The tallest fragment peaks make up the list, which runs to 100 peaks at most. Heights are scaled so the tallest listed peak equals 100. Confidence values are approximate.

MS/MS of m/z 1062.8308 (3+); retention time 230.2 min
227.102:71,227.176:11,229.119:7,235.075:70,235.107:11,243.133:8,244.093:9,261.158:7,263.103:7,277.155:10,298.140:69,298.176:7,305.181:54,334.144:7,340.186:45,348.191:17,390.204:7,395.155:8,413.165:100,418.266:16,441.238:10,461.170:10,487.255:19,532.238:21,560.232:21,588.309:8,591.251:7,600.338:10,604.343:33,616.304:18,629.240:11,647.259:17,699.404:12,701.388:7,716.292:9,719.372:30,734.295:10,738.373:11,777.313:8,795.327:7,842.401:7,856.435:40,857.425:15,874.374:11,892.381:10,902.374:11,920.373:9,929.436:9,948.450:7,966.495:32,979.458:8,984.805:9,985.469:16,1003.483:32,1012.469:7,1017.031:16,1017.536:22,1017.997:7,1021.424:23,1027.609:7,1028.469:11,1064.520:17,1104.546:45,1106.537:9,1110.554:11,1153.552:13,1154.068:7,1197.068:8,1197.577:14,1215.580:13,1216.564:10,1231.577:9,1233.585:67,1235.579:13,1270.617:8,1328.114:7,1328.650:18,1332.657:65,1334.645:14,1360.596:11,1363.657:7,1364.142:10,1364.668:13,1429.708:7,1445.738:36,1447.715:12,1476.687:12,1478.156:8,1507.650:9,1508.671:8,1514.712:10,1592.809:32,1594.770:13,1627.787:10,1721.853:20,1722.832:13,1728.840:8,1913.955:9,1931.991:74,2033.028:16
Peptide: SM(ox)PEADFSSWTPLEFLVETFHDWITGK
Match probability: 0.99
Monoisotopic mass: 3185.4692 Da
Precursor error: +0.4 ppm
Intensity explained: 62%
Cleavages seen: 16 of 26
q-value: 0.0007
Protein match: Dihydropteridine reductase (QDPR, F7HUP9)
Species: Callithrix jacchus
Assignments:
m/z 305.181: y(3)+
m/z 418.266: y(4)+
m/z 604.343: y(5)+
m/z 719.372: y(6)+
m/z 856.435: y(7)+
m/z 1104.546: y(9)+
m/z 1233.585: y(10)+
m/z 1332.657: y(11)+
m/z 1445.738: y(12)+
m/z 1592.809: y(13)+
m/z 1721.853: y(14)+
m/z 1931.991: y(16)+
m/z 966.495: y(16)++
m/z 2033.028: y(17)+
m/z 1017.031: y(17)++
m/z 1270.617: y(21)++
m/z 1363.657: y(23)++
m/z 984.805: y(25)+++
m/z 235.075: b(2)+
m/z 461.170: b(4)+
m/z 1215.580: y(10)-H2O+
m/z 1216.564: y(10)-NH3+
m/z 227.102: PE internal
m/z 229.119: VE internal
m/z 235.107: FS internal
m/z 243.133: LE internal
m/z 261.158: FL internal
m/z 263.103: DF internal
m/z 298.140: PEA internal
m/z 340.186: PLE internal
m/z 390.204: LEF internal
m/z 413.165: PEAD internal
m/z 487.255: PLEF internal
m/z 560.232: PEADF internal
m/z 600.338: PLEFL internal
m/z 699.404: PLEFLV internal
m/z 1017.536: y(17)++ 13C

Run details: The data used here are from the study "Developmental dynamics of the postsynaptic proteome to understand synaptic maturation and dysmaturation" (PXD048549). Organisms in this study: Callithrix jacchus and Mus musculus. The study tracks how the protein composition of the postsynaptic density changes during brain development in mice (2 to 12 weeks) and common marmosets (0 to 24 months) using label-free proteomics of purified postsynaptic density fractions. This dataset holds a single marmoset brain run, so it supports no within-dataset comparison. Conditions of this sample: health: normal; time: adult; extract: postsynaptic density fraction. Enzyme: trypsin. Note that the data were acquired on Q Exactive HF-X with HCD fragmentation.